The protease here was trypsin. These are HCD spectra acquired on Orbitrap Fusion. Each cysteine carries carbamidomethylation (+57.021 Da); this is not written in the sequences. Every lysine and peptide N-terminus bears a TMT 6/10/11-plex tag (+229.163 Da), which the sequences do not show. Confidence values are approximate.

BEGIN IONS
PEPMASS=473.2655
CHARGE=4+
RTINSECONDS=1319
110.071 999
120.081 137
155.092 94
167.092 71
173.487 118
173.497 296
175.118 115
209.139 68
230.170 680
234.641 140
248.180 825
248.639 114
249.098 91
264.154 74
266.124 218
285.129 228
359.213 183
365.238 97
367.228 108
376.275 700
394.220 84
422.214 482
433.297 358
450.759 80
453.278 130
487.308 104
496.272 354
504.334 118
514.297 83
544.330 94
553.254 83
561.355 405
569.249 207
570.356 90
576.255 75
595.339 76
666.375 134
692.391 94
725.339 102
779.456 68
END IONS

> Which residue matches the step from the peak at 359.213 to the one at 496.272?
The gap equals 137.059 and corresponds to histidine (H), which has a residue mass of 137.059.

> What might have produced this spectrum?
EHVALHQEFHGK
Est. probability: 0.99

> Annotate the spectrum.
- 376.275: y1
- 433.297: y2
- 570.356: y3
- 359.213: b1
- 496.272: b2
- 248.639: b2^2
- 595.339: b3
- 666.375: b4
- 779.456: b5
- 110.071: imm(H)
- 120.081: imm(F)
- 230.170: intact tag

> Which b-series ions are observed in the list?
b1, b2, b3, b4 and b5.

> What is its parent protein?
Protein FMC1 homolog (A0A480XJB3), residues 113 to 124; it is shared, with other genes numbering 1.